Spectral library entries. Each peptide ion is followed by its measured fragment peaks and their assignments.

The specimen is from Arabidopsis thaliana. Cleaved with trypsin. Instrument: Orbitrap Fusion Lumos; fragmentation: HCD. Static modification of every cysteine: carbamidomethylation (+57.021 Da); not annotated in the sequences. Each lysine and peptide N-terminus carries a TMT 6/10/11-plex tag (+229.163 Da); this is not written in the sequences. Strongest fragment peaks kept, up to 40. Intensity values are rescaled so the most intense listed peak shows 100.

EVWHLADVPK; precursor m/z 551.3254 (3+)
110.071 20 "immonium H"
136.076 5
178.307 18
178.317 5
212.103 4
222.103 7
230.170 25 "whole tag"
237.168 7 "y2^2"
354.706 4
359.214 5 "b1"
368.703 18
376.276 27 "y1"
376.716 5
377.217 88
381.722 40
391.214 62 "b4^2"
409.753 5
433.760 4
447.756 16 "b5^2"
458.282 14 "b2"
465.767 9
473.329 100 "y2"
483.275 10 "b6^2"
491.302 5
501.759 25
532.330 5
540.789 52 "b7^2"
572.398 19 "y3"
575.372 4
608.323 4
616.366 5 "a3"
644.361 32 "b3"
660.368 4
687.424 14 "y4"
688.367 5
758.461 28 "y5"
762.437 5
781.420 18 "b4"
829.508 5
871.545 8 "y6"
P(correct): 99%

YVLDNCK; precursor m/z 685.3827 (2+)
178.310 26
230.171 100 "whole tag"
301.208 8
315.260 12
343.255 19
359.029 8
360.030 9
365.239 12 "a1"
376.277 22 "y1"
393.235 29 "b1"
414.293 7
444.303 8
463.309 8
492.304 21 "b2"
536.307 10 "y2"
550.341 9
558.347 12
575.374 7
605.388 12 "b3"
606.819 9
650.351 34 "y3"
658.410 10
672.389 8
676.385 17
676.879 18
683.467 47
697.410 8
720.415 36 "b4"
765.378 17 "y4"
878.464 25 "y5"
925.497 10
977.531 19 "y6"
1026.544 22
1139.626 7
1140.601 17
1194.625 12
1195.619 13
1210.667 14
1211.651 47
1212.644 74
P(correct): 99%

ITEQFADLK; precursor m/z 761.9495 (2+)
175.119 10
178.306 12
178.316 13
230.170 100 "whole tag"
247.129 6
315.260 30 "a1"
343.255 45 "b1"
376.276 50 "y1"
444.303 16 "b2"
489.361 100 "y2"
531.299 7 "y7-H2O^2"
545.350 7 "a3"
573.345 27 "b3"
604.388 21 "y3"
618.331 8
673.409 8 "a4"
675.425 22 "y4"
701.405 33 "b4"
722.358 18
729.463 16
731.417 8
739.937 7
752.943 18 "prec-H2O^2"
753.438 20 "prec-NH3^2"
802.451 13
822.494 25 "y5"
848.473 20 "b5"
919.510 13 "b6"
933.528 7 "y6-NH3"
950.551 15 "y6"
1034.536 77 "b7"
1079.594 14 "y7"
1147.620 15 "b8"
1180.642 51 "y8"
1293.723 13
1347.746 7
1348.741 8
1364.761 30
1365.762 63
1368.771 29
P(correct): 99%

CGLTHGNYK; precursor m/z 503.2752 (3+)
110.071 53 "immonium H"
149.045 28
167.056 25
175.119 6
178.314 14
221.084 5
230.170 26 "whole tag"
239.095 12
248.181 9
281.052 13
299.062 100
344.977 31
359.029 18
376.277 26 "y1"
385.714 7
399.711 10 "b5^2"
415.037 32
423.814 11
424.236 12 "y5^2"
428.222 7 "b6^2"
429.265 4
447.223 11 "b2"
451.259 12
459.291 6
460.268 5
481.639 4
485.243 5 "b7^2"
497.601 6 "prec-NH3^3"
532.312 11 "a3"
539.340 17 "y2"
560.307 31 "b3"
617.329 10
633.359 8 "a4"
643.344 17 "b4-H2O"
653.383 16 "y3"
661.355 49 "b4"
676.348 4
693.378 5 "y4-NH3"
710.404 48 "y4"
847.471 6 "y5"
P(correct): 99%

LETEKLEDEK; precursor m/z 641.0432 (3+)
110.072 9
173.149 6
178.313 27
230.171 54 "whole tag"
248.182 8
343.256 11 "b1"
376.277 22 "y1"
433.299 13
472.298 6 "b2"
505.320 27 "y2"
528.335 8
530.327 10 "b5^2"
532.367 6
586.871 8 "b6^2"
608.890 6
610.370 9 "y6^2"
620.346 9 "y3"
635.038 12 "prec-H2O^3"
651.390 10 "b7^2"
659.357 10
702.388 7 "b4"
708.905 34 "b8^2"
725.415 11 "y8^2"
749.387 6 "y4"
773.426 7 "b9^2"
782.431 8
789.504 10
789.938 11 "y9^2"
846.479 17
860.550 6
862.471 8 "y5"
873.484 9
873.987 13
874.987 15
881.997 32
882.497 100
898.488 7
1260.671 6
1606.857 11
1608.855 10
P(correct): 99%

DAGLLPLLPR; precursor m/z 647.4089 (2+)
120.081 39
136.075 54
159.091 64
175.119 17 "y1"
178.308 96
178.317 28
183.150 10
211.144 13
230.170 47 "whole tag"
248.180 12
255.145 36 "y2-NH3"
272.172 24 "y2"
345.197 36 "b1"
368.228 8 "y3-NH3"
376.275 25
398.741 12
416.234 8 "b2"
473.257 12 "b3"
475.344 10
556.365 28
586.340 37 "b4"
595.395 21 "y5"
699.423 100 "b5"
708.474 10 "y6"
719.431 22
750.379 27
794.388 10
844.416 10
863.463 20
878.581 18 "y8"
881.571 10 "a7"
909.560 31 "b7"
934.502 21
935.502 28
949.619 56 "y9"
1022.644 16 "b8"
1064.643 11
1135.681 30
1136.681 61
1139.691 26
P(correct): 99%